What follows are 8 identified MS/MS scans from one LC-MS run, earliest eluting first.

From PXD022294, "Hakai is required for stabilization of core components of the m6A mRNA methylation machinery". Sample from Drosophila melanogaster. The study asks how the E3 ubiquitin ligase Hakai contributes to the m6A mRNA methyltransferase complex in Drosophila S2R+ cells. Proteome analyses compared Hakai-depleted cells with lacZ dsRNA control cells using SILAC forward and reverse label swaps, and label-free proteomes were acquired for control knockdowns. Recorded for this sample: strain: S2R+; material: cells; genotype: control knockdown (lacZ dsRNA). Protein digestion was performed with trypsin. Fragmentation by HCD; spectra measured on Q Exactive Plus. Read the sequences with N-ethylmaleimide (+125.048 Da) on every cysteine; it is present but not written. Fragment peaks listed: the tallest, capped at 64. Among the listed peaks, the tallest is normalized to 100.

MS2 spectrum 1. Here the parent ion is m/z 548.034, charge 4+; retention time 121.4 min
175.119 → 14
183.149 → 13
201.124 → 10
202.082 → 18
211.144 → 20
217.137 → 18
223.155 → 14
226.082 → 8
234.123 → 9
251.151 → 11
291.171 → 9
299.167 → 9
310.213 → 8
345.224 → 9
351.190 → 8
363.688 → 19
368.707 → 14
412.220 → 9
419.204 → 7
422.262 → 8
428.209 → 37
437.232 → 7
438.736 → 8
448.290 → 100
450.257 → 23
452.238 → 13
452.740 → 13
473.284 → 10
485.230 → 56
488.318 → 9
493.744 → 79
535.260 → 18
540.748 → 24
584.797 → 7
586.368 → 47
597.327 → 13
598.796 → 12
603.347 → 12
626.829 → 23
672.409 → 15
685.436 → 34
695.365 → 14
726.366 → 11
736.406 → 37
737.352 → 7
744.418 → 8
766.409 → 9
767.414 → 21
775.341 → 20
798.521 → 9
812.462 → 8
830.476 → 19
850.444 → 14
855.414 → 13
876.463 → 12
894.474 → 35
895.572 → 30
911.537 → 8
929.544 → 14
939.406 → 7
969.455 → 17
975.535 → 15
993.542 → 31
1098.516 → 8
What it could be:
1. RGHVFEENQVVGTPM[+15.9949]FVVK (99%)
Neutral mass: 2188.107 Da
Order not fixed by the main ion series: R1-H3, Q9-V10, G12-T13, P14-K19
Peaks accounted for:
299.167  b(5) 2+
351.190  b(3)
363.688  b(6) 2+
368.707  y(6) 2+
419.204  b(7)-H2O 2+
422.262  a(4)
428.209  b(7) 2+
438.736  y(8)-H2O 2+
450.257  b(4)
485.230  b(8) 2+
540.748  b(9)-NH3 2+
597.327  b(5)
598.796  b(10) 2+
672.409  y(6)-CH4SO
726.366  b(6)
736.406  y(6)
830.476  y(8)-CH4SO
855.414  b(7)
876.463  y(8)-H2O
894.474  y(8)
929.544  y(9)-CH4SO
969.455  b(8)
975.535  y(9)-H2O
993.542  y(9)

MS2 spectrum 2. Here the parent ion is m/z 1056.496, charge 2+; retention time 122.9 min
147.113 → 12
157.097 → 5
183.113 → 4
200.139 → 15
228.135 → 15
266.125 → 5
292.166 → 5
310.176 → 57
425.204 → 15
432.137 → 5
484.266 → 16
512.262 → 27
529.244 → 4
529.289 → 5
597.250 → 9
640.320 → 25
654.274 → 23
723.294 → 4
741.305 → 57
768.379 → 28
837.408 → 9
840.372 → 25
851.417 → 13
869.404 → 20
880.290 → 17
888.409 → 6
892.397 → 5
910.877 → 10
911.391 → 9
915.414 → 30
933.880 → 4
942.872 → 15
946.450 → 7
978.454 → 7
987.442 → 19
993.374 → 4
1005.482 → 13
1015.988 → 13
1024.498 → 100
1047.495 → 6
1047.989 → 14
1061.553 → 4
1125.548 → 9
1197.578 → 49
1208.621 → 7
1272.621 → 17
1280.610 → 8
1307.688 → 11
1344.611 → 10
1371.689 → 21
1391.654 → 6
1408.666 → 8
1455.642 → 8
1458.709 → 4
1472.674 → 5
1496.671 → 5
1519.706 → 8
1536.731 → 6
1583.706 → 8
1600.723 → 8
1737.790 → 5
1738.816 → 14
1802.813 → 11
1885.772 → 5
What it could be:
1. GVAFHQQM[+15.9949]PLFVSGGDDYK (99%)
Neutral mass: 2110.977 Da
Order not fixed by the main ion series: G1-V2, P9-L10, G15-D16
Peaks accounted for:
147.113  y(1)
157.097  b(2)
200.139  a(3)
228.135  b(3)
266.125  int. HQ
292.166  y(2)-H2O
310.176  y(2)
425.204  y(3)
484.266  a(5)
512.262  b(5)
597.250  y(5)
640.320  b(6)
654.274  y(6)
723.294  y(7)-H2O
741.305  y(7)
768.379  b(7)
840.372  y(8)
851.417  b(8)-CH4SO
869.404  y(15) 2+
915.414  b(8)
946.450  y(17)-CH4SO 2+
978.454  y(17) 2+
987.442  y(9)
1024.498  prec-CH4SO 2+
1047.495  prec-H2O 2+
1047.989  prec-NH3 2+
1061.553  b(10)-CH4SO
1125.548  b(10)
1197.578  y(11)
1208.621  b(11)-CH4SO
1272.621  b(11)
1280.610  y(12)-CH4SO
1307.688  b(12)-CH4SO
1344.611  y(12)
1371.689  b(12)
1408.666  y(13)-CH4SO
1455.642  y(13)-NH3
1458.709  b(13)
1472.674  y(13)
1536.731  y(14)-CH4SO
1583.706  y(14)-NH3
1600.723  y(14)
1737.790  y(15)
1738.816  b(17)-CH4SO
1802.813  b(17)

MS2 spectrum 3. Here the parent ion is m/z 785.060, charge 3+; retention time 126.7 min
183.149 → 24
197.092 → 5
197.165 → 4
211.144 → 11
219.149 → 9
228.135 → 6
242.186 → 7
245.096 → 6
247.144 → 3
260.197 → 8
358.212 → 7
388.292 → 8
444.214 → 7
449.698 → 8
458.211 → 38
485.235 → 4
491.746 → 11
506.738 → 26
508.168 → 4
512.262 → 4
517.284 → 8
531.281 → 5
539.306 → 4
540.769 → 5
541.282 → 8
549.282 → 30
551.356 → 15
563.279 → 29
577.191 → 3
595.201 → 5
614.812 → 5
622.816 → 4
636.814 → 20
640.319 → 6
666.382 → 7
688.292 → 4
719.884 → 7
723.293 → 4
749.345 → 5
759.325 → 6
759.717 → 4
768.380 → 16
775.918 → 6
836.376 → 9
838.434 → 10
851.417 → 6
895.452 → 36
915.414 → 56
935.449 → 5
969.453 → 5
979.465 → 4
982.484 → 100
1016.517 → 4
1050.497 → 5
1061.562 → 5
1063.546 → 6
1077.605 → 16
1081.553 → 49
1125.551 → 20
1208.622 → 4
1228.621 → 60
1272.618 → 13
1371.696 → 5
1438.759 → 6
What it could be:
1. GVAFHQQM[+15.9949]PLFVSGGDDYKIK (99%)
Neutral mass: 2352.158 Da
Order not fixed by the main ion series: G1-A3, F4-H5, G15-D16, I20-K21
Peaks accounted for:
183.149  int. PL-CO
211.144  int. PL
219.149  int. FV-CO
228.135  b(3)
242.186  y(2)-H2O
245.096  int. M[+15.9949]P
247.144  int. FV
260.197  y(2)
358.212  int. PLF
388.292  y(3)
449.698  b(8)-NH3 2+
458.211  b(8) 2+
491.746  y(9) 2+
506.738  b(9) 2+
512.262  b(5)
541.282  y(10) 2+
551.356  y(4)
563.279  b(10) 2+
614.812  y(11) 2+
636.814  b(11) 2+
640.319  b(6)
666.382  y(5)
719.884  y(13) 2+
768.380  b(7)
838.434  y(7)
851.417  b(8)-CH4SO
895.452  y(8)
915.414  b(8)
982.484  y(9)
1063.546  y(10)-H2O
1081.553  y(10)
1125.551  b(10)
1208.622  b(11)-CH4SO
1228.621  y(11)
1272.618  b(11)
1371.696  b(12)
1438.759  y(13)

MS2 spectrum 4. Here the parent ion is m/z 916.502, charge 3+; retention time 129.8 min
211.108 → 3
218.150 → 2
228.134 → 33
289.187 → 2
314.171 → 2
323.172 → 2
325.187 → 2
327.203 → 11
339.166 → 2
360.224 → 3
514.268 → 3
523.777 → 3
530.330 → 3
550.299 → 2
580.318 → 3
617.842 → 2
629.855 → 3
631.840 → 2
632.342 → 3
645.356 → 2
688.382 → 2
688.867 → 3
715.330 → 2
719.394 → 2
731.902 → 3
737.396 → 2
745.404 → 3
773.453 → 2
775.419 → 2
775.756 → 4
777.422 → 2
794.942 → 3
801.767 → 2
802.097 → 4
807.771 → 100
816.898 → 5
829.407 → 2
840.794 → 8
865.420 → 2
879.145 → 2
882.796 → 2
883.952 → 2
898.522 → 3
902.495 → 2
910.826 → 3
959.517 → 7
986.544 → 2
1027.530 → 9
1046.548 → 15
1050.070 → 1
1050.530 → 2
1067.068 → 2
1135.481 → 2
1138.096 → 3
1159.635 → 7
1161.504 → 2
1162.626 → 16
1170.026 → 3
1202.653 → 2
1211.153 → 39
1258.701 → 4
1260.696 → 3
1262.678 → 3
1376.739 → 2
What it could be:
1. INVPPQQVQKDEIVISGEKDAVAAAK (99%)
Neutral mass: 2746.484 Da
Order not fixed by the main ion series: I1-N2, P5-Q6, V8-E12, A21-V22, A25-K26
Peaks accounted for:
211.108  b(2)-NH3
218.150  y(2)
228.134  b(2)
289.187  y(3)
323.172  int. PPQ
327.203  b(3)
360.224  y(4)
523.777  y(11) 2+
530.330  y(6)
550.299  int. PPQQV
580.318  y(12) 2+
629.855  y(13) 2+
632.342  b(6)-NH3
645.356  y(7)
688.867  b(12) 2+
745.404  b(13) 2+
773.453  y(8)
777.422  b(7)
794.942  b(14) 2+
807.771  y(23) 3+
840.794  y(24) 3+
902.495  y(9)
910.826  prec-NH3 3+
959.517  y(10)
986.544  b(9)-H2O
1046.548  y(11)
1050.070  y(20) 2+
1159.635  y(12)
1162.626  y(22) 2+
1211.153  y(23) 2+
1258.701  y(13)
1260.696  y(24) 2+

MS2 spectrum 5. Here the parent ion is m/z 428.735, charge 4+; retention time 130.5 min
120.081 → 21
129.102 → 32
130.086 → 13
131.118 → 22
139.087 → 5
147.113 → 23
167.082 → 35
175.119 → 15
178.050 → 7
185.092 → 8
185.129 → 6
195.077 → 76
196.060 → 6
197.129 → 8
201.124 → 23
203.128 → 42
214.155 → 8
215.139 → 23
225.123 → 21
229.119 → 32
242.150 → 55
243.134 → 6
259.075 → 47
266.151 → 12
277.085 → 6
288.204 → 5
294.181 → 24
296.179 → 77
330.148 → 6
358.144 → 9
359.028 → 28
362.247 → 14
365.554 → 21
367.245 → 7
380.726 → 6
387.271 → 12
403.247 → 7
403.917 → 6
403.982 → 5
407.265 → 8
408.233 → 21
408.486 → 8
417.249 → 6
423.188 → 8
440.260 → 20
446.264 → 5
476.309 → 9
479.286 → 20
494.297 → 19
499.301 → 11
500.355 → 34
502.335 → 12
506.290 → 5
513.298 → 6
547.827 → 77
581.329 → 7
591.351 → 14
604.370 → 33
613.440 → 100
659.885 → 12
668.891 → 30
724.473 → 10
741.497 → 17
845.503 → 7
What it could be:
1. EM[+15.9949]VELPLRHPSLFK (99%)
Neutral mass: 1710.911 Da
Order not fixed by the main ion series: E1-M2, L7-H9
Peaks accounted for:
120.081  imm F
129.102  y(1)-H2O
130.086  y(1)-NH3
147.113  y(1)
259.075  b(2)-H2O
277.085  b(2)
294.181  y(2)
296.179  y(5) 2+
358.144  b(3)-H2O
365.554  y(9) 3+
367.245  int. PLR
403.247  y(10) 3+
407.265  y(3)
446.264  y(11) 3+
479.286  y(12) 3+
494.297  y(4)
499.301  y(8) 2+
547.827  y(9) 2+
591.351  y(5)
604.370  y(10) 2+
659.885  y(11)-H2O 2+
668.891  y(11) 2+

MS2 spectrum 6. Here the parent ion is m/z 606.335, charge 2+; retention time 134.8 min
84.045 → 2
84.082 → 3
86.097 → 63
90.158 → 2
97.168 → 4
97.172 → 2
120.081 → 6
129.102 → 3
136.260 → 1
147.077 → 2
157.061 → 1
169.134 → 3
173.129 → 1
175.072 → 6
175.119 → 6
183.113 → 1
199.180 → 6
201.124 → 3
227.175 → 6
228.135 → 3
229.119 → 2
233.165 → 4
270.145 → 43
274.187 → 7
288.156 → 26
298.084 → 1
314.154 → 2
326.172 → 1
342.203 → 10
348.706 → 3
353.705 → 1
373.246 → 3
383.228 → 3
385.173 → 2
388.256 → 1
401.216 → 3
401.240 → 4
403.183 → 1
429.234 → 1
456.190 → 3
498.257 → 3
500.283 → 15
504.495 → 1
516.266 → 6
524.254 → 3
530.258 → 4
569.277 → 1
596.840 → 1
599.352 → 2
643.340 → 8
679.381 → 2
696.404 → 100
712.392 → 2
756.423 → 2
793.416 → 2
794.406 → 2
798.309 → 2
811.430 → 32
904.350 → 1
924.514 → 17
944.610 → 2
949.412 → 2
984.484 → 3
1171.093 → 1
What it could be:
1. SSLLDPVPEVR (99%)
Neutral mass: 1210.655 Da
Order not fixed by the main ion series: P8-E9
Peaks accounted for:
84.045  imm E-H2O
86.097  imm L/I
147.077  a(2)
157.061  b(2)-H2O
173.129  int. SL-CO
175.072  b(2)
175.119  y(1)
183.113  int. SL-H2O
199.180  int. LL-CO
201.124  int. SL
227.175  int. LL
229.119  int. LD
270.145  b(3)-H2O
274.187  y(2)
288.156  b(3)
326.172  int. LDP
342.203  int. LLD
348.706  y(6) 2+
373.246  a(4)
383.228  b(4)-H2O
401.240  b(4)
429.234  int. SLLD
498.257  b(5)-H2O
500.283  y(4)
516.266  b(5)
599.352  y(5)
679.381  y(6)-NH3
696.404  y(6)
712.392  b(7)
793.416  y(7)-H2O
794.406  y(7)-NH3
811.430  y(7)
924.514  y(8)

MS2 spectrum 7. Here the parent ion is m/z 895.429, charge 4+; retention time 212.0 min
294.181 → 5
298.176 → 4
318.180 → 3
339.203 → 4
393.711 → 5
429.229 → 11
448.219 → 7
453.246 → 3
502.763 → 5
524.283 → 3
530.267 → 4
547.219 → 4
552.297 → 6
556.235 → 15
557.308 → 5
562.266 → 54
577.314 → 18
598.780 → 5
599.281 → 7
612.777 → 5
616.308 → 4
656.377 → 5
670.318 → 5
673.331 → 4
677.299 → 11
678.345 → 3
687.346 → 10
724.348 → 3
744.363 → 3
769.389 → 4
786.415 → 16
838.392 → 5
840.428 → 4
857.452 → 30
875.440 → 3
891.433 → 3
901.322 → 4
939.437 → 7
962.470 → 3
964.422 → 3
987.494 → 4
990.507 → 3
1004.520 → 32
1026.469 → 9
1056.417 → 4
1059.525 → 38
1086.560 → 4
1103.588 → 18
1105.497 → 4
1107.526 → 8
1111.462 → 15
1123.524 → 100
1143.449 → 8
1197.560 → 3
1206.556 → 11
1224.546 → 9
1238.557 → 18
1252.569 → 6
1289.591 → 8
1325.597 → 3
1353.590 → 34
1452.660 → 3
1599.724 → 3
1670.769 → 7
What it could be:
1. IGYNPAAVAFVPISGWHGDNM[+15.9949]LEPSTNM[+15.9949]PWFK (99%)
Neutral mass: 3577.687 Da
Order not fixed by the main ion series: I1-N4, P5-A6, P12-M21, P29-W30, F31-K32
Peaks accounted for:
294.181  y(2)
298.176  int. PIS
318.180  int. VAF
339.203  int. PAAV
448.219  b(4)
530.267  y(9)-CH4SO 2+
547.219  int. PSTNM[+15.9949]
557.308  int. PAAVAF
562.266  y(9) 2+
577.314  y(4)
599.281  b(6)-NH3
616.308  b(6)
670.318  b(7)-NH3
687.346  b(7)
724.348  y(5)
769.389  b(8)-NH3
786.415  b(8)
838.392  y(6)
840.428  b(9)-NH3
857.452  b(9)
875.440  y(7)-CH4SO
939.437  y(7)
962.470  y(8)-CH4SO
987.494  b(10)-NH3
1004.520  b(10)
1026.469  y(8)
1059.525  y(9)-CH4SO
1086.560  b(11)-NH3
1103.588  b(11)
1107.526  b(21) 2+
1123.524  y(9)
1206.556  y(21)-CH4SO 2+
1238.557  y(21) 2+
1252.569  y(10)

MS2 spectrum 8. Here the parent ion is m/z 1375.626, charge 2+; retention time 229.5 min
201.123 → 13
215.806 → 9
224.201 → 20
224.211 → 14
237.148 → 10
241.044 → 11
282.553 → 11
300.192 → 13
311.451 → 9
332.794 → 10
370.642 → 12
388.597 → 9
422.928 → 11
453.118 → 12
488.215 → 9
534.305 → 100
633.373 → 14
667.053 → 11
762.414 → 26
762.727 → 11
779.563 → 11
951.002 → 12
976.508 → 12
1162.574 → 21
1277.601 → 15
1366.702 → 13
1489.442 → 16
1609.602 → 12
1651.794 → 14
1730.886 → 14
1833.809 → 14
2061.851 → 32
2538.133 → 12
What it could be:
1. SLVFEICCNDVDGEDVEVPYVR (90%)
Neutral mass: 2749.237 Da
Order not fixed by the main ion series: S1-L2, F4-I6, C8-V11, G13-E14, D15-V16, P19-R22
Peaks accounted for:
201.123  b(2)
300.192  b(3)
534.305  y(4)
633.373  y(5)
762.414  y(6)
976.508  y(8)
1162.574  y(10)
1277.601  y(11)
1833.809  y(15)
2061.851  y(16)